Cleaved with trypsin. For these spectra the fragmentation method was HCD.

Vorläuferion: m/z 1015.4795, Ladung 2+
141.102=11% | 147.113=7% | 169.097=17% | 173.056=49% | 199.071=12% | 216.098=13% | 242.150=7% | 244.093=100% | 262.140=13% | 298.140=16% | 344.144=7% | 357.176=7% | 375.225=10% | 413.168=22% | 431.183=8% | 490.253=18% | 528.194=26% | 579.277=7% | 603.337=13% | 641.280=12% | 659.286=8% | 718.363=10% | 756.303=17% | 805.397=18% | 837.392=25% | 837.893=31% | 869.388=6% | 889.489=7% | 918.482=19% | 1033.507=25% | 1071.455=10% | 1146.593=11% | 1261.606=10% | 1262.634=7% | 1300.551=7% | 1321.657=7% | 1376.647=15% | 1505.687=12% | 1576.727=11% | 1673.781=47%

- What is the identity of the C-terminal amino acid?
  K, that is, lysine.

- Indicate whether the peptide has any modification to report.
  No, nothing to report.

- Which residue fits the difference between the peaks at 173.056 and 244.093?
  The two peaks differ by 71.037; this matches alanine (A), residue mass 71.037.

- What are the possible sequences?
  DGALPAEDDIDLSDIDLDK - very high, 99%

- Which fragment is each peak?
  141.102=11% int. PA-CO | 147.113=7% y1 | 169.097=17% int. PA | 173.056=49% b2 | 199.071=12% n/a | 216.098=13% a3 | 242.150=7% int. GAL | 244.093=100% b3 | 262.140=13% y2 | 298.140=16% int. PAE | 344.144=7% int. DDI | 357.176=7% b4 | 375.225=10% y3 | 413.168=22% int. PAED | 431.183=8% n/a | 490.253=18% y4 | 528.194=26% int. PAEDD | 579.277=7% n/a | 603.337=13% y5 | 641.280=12% int. PAEDDI | 659.286=8% n/a | 718.363=10% y6 | 756.303=17% n/a | 805.397=18% y7 | 837.392=25% y15++ | 837.893=31% y15++ iso1 | 869.388=6% n/a | 889.489=7% n/a | 918.482=19% y8 | 1033.507=25% y9 | 1071.455=10% n/a | 1146.593=11% y10 | 1261.606=10% n/a | 1262.634=7% n/a | 1300.551=7% n/a | 1321.657=7% n/a | 1376.647=15% y12 | 1505.687=12% y13 | 1576.727=11% y14 | 1673.781=47% y15

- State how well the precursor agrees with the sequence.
  Theoretical m/z 1015.4760; mass error +3.4 ppm.

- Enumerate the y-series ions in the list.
  y1, y2, y3, y4, y5, y6, y7, y8, y9, y10, y12, y13, y14 and y15.

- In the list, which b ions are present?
  b2, b3 and b4.